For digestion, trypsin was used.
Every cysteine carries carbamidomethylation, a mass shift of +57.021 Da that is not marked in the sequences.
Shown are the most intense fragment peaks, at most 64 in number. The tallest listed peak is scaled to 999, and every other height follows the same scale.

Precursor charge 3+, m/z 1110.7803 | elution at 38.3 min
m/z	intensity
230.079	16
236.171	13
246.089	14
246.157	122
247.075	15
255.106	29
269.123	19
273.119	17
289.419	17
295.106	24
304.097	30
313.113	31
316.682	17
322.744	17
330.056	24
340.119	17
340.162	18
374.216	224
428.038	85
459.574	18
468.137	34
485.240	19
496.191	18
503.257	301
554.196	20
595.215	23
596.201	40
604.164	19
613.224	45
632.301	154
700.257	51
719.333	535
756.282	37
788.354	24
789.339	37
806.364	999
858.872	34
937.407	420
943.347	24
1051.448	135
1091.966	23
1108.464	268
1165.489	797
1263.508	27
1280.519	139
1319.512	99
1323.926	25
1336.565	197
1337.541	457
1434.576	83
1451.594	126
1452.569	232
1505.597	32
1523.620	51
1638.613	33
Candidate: NASNDQSGEGM(ox)LGAGTGMDANGNGGNMSSEEQAR
P(correct): 0.50
Competing matches: NASNDQSGEGMLGAGTGM(ox)DANGNGGNMSSEEQAR (0.40)
Positional isomers that this scan does not fully resolve.
Fragment matches, assuming the first: 230.079 is internal-ND, 246.089 is internal-NM, 246.157 is y2, 247.075 is internal-MD, 255.106 is b3-18, 273.119 is b3, 304.097 is internal-GMD, 374.216 is y3, 503.257 is y4, 613.224 is b6-17, 632.301 is y5, 700.257 is b7-17, 719.333 is y6, 788.354 is y7-18, 789.339 is y7-17, 806.364 is y7, 937.407 is y8, 943.347 is b10-17, 1051.448 is y9, 1108.464 is y10, 1165.489 is y11, 1336.565 is y13